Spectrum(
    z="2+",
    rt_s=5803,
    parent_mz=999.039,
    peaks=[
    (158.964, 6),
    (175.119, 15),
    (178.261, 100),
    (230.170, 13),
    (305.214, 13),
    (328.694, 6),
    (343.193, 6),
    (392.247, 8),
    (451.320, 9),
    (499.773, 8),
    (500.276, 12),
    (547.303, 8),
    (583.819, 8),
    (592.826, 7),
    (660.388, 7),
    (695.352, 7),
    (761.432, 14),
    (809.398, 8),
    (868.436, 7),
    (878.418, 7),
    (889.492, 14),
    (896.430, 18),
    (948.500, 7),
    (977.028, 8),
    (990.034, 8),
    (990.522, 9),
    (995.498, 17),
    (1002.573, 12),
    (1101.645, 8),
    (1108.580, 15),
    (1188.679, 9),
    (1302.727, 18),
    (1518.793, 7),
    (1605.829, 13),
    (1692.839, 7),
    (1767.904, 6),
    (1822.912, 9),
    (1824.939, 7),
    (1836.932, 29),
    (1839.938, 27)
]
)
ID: (tmtpro)-SSSENSVLQTLLQMR (99%)
Calculated monoisotopic mass: 1996.0584 Da | Explained intensity: 47% | Taxon: Mus musculus | Neutral mass: 1996.063 Da | Stretches of unproven order: S3-E4, L12-M14
Fragment matches: 175.12 is y1, 547.30 is y4, 660.39 is y5, 761.43 is y6, 889.49 is y7, 1002.57 is y8, 1101.65 is y9, 1188.68 is y10, 1302.73 is y11, 1518.79 is y13, 1605.83 is y14, 392.25 is b1, 695.35 is b4, 809.40 is b5, 896.43 is b6, 995.50 is b7, 1108.58 is b8, 878.42 is b6-18, 868.44 is a6, 990.03 is p-18^2, 990.52 is p-17^2, 305.21 is cleaved tag

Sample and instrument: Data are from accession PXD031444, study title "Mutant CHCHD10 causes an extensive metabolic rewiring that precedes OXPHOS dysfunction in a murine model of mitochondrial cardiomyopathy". Source species: Mus musculus. Conditions of this sample: material: heart. Protein digestion was performed with trypsin. The fragmentation method was HCD, and the measurements were made on Orbitrap Fusion Lumos.